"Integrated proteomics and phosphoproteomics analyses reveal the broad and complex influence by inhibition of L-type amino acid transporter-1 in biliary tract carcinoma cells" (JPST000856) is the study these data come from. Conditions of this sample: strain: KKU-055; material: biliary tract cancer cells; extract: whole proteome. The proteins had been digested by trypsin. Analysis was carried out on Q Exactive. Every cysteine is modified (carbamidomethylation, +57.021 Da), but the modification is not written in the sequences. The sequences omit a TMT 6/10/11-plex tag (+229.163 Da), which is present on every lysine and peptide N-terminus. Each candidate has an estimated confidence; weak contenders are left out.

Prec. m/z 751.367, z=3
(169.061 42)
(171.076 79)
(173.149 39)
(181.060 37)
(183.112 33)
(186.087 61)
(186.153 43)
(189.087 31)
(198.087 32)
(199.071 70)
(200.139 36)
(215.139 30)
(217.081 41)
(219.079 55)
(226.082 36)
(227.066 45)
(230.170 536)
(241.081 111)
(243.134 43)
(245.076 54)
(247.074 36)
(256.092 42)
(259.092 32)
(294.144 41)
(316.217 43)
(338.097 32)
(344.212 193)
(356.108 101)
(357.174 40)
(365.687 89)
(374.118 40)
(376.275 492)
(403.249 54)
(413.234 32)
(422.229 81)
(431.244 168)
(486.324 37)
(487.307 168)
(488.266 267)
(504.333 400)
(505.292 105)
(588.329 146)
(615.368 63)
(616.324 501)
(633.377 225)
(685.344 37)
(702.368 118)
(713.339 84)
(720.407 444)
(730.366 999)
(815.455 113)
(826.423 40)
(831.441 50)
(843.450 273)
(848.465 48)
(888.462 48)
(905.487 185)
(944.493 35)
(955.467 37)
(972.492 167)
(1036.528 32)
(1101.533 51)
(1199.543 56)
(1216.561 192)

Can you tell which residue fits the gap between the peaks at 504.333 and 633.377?
Delta = 129.044; match: glutamate (E) (residue mass 129.043).

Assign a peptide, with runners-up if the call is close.
NSGQNLEEDMGQSEQK
Reliability: confident

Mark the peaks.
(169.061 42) [n/a]
(171.076 79) [n/a]
(173.149 39) [n/a]
(181.060 37) [n/a]
(183.112 33) [n/a]
(186.087 61) [internal GQ]
(186.153 43) [n/a]
(189.087 31) [internal SE-CO]
(198.087 32) [n/a]
(199.071 70) [internal SE-H2O]
(200.139 36) [n/a]
(215.139 30) [internal LE-CO]
(217.081 41) [internal SE]
(219.079 55) [internal DM-CO]
(226.082 36) [n/a]
(227.066 45) [internal ED-H2O]
(230.170 536) [cleaved tag]
(241.081 111) [internal EE-H2O]
(243.134 43) [internal LE]
(245.076 54) [internal ED]
(247.074 36) [internal DM]
(256.092 42) [n/a]
(259.092 32) [internal EE]
(294.144 41) [n/a]
(316.217 43) [a1]
(338.097 32) [n/a]
(344.212 193) [b1]
(356.108 101) [internal EED-H2O]
(357.174 40) [internal NLE]
(365.687 89) [n/a]
(374.118 40) [internal EED]
(376.275 492) [y1]
(403.249 54) [a2]
(413.234 32) [b2-H2O]
(422.229 81) [n/a]
(431.244 168) [b2]
(486.324 37) [y2-H2O]
(487.307 168) [y2-NH3]
(488.266 267) [b3]
(504.333 400) [y2]
(505.292 105) [n/a]
(588.329 146) [a4]
(615.368 63) [y3-H2O]
(616.324 501) [b4]
(633.377 225) [y3]
(685.344 37) [n/a]
(702.368 118) [a5]
(713.339 84) [b5-NH3]
(720.407 444) [y4]
(730.366 999) [b5]
(815.455 113) [a6]
(826.423 40) [b6-NH3]
(831.441 50) [y5-NH3]
(843.450 273) [b6]
(848.465 48) [y5]
(888.462 48) [y6-NH3]
(905.487 185) [y6]
(944.493 35) [a7]
(955.467 37) [b7-NH3]
(972.492 167) [b7]
(1036.528 32) [y7]
(1101.533 51) [b8]
(1199.543 56) [b9-NH3]
(1216.561 192) [b9]

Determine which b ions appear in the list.
b1, b2, b3, b4, b5, b6, b7, b8 and b9.

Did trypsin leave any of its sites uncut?
None.